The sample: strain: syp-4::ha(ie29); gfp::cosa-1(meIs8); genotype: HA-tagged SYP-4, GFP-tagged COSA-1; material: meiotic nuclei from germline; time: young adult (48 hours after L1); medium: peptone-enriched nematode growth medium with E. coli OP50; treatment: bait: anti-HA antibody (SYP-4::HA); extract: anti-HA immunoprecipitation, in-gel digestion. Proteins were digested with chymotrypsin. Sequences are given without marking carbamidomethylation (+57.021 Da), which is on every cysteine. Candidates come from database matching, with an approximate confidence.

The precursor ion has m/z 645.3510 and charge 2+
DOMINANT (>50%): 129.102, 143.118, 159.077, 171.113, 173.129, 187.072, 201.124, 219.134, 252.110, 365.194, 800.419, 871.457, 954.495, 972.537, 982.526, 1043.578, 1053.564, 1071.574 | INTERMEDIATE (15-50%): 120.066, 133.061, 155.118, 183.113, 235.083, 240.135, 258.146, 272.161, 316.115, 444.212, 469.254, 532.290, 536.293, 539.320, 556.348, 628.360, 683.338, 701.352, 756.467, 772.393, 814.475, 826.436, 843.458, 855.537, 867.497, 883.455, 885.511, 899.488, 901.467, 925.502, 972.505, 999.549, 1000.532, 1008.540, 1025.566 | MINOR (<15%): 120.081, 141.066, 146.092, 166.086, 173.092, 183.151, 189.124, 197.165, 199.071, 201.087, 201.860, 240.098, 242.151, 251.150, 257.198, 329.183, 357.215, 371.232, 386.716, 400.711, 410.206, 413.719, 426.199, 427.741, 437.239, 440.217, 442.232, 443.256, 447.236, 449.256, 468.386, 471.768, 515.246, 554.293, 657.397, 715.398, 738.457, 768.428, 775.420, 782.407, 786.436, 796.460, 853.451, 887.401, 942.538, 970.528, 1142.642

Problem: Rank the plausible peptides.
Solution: DAEKKEVTVAVT, 0.99

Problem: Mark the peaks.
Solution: 120.066 is y1; 159.077 is a2; 187.072 is b2; 201.124 is y2-H2O; 219.134 is y2; 272.161 is y3-H2O; 316.115 is b3; 329.183 is internal AEK; 357.215 is internal KEV; 371.232 is y4-H2O; 400.711 is b7 2+; 426.199 is b4-H2O; 442.232 is b8-H2O 2+; 444.212 is b4; 536.293 is b10 2+; 554.293 is b5-H2O; 683.338 is b6-H2O; 701.352 is b6; 782.407 is b7-H2O; 800.419 is b7; 883.455 is b8-H2O; 901.467 is b8; 972.537 is a9; 982.526 is b9-H2O; 1000.532 is b9; 1043.578 is a10; 1053.564 is b10-H2O; 1071.574 is b10

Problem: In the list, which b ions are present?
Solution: b2, b3, b4, b6, b7, b8, b9 and b10.